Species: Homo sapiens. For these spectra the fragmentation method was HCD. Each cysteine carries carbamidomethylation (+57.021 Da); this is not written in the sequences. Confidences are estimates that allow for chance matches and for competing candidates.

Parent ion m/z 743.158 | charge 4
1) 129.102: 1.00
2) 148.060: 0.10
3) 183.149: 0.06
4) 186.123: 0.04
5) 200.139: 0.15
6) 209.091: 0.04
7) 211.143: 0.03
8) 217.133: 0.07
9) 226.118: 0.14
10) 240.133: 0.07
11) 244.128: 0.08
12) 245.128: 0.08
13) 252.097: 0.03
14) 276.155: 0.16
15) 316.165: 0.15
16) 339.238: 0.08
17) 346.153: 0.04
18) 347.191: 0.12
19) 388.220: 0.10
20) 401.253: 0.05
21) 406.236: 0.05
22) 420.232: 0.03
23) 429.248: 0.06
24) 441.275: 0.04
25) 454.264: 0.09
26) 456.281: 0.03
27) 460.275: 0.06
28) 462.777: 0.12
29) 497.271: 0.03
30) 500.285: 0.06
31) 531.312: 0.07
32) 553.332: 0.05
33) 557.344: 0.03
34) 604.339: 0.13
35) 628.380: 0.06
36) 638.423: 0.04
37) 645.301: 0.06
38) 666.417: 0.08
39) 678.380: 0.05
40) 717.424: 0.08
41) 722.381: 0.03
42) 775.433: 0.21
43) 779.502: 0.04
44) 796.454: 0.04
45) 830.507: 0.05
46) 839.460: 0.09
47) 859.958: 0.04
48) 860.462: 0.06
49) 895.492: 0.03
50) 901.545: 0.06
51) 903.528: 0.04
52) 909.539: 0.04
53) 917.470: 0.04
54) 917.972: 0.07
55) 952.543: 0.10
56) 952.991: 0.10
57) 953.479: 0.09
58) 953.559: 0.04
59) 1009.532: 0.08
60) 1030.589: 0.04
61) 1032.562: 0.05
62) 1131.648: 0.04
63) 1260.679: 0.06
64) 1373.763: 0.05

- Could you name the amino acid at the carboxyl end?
  E (glutamate).

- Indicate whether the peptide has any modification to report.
  Yes. Modification list: carbamylation on the N-terminus.

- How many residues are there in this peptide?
  It contains 26 residues.

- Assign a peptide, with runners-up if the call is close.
  [Carbamyl]-DKPLKDVIIADCGKIEVEKPFAIAKE (very high)

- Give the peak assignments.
  775.433 (y7) | 276.155 (y2) | 316.165 (internal-PFA) | 347.191 (y3) | 952.991 (y17(2+)) | 388.220 (y7(2+)) | 148.060 (y1) | 952.543 (b8) | 454.264 (internal-PLKD) | 839.460 (b7) | 1009.532 (y18(2+)) | 339.238 (internal-KPL) | 666.417 (internal-PLKDVI) | 917.972 (y16(2+) isotope) | 240.133 (b4-H2O(2+)) | 531.312 (y5) | 429.248 (internal-PFAI) | 460.275 (y4) | 500.285 (internal-PFAIA) | 628.380 (internal-PFAIAK) | 860.462 (y15(2+) isotope) | 1260.679 (y11) | 553.332 (internal-PLKDV) | 678.380 (y6) | 1373.763 (y12) | 1032.562 (y9) | 859.958 (y15(2+)) | 346.153 (internal-CGK) | 917.470 (y16(2+)) | 903.528 (y8) | 1131.648 (y10) | 456.281 (internal-LKDV) | 722.381 (b6-H2O) | 497.271 (b4) | 420.232 (b7(2+))
Looks chimeric with: AKLQTENGELSRQLDEKEALISQLTR (4+, m/z 743.40): 200.139 (b2) | 604.339 (y5) | 717.424 (y6) | 830.507 (y7) | 901.545 (y8) | 1030.589 (y9)